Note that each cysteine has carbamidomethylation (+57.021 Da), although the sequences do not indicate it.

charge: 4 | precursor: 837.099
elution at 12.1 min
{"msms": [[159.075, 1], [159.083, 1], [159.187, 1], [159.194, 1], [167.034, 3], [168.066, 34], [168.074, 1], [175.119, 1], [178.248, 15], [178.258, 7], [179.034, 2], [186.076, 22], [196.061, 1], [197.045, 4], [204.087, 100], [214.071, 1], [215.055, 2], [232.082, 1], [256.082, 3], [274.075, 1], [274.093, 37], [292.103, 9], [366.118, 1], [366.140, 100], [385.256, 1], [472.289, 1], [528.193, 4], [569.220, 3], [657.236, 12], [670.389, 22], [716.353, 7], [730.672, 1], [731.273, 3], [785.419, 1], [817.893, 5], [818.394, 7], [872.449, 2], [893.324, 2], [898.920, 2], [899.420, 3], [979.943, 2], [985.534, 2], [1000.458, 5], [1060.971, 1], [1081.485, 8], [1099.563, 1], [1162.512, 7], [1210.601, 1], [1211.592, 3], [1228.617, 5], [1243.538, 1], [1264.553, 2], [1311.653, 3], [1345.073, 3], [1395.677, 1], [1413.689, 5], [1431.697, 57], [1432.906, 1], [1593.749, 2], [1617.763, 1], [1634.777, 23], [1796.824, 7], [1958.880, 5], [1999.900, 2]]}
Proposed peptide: EN(HexNAc5Hex5NeuAc1)ISDPTSPLR, fairly confident
Theoretical neutral mass: 3344.3659 Da
Bonds covered: 7 of 10
Protein match: Immunoglobulin J chain (JCHAIN, P01591)
Protein's organism: Homo sapiens
Residues the ladder does not order: E1-N2, P6-T7, P9-L10
Matched peaks: 168.066 HexNAc-2H2O oxonium; 175.119 y1+; 186.076 HexNAc-H2O oxonium; 204.087 HexNAc oxonium; 274.093 NeuAc-H2O oxonium; 292.103 NeuAc oxonium; 366.140 HexHexNAc oxonium; 385.256 y3+; 472.289 y4+; 528.193 Hex2HexNAc oxonium; 657.236 HexHexNAcNeuAc oxonium; 670.389 y6+; 716.353 Y1++; 785.419 y7+; 817.893 Y2++; 818.394 Y2++ isotope; 872.449 y8+; 898.920 Y3++; 899.420 Y3++ isotope; 979.943 Y4++; 985.534 y9+; 1060.971 Y5++; 1228.617 Y0+; 1431.697 Y1+; 1634.777 Y2+; 1796.824 Y3+; 1958.880 Y4+

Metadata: Species of origin: Homo sapiens. Proteolysis was carried out with trypsin. Tandem mass spectra were obtained on Orbitrap Fusion Lumos by means of HCD fragmentation.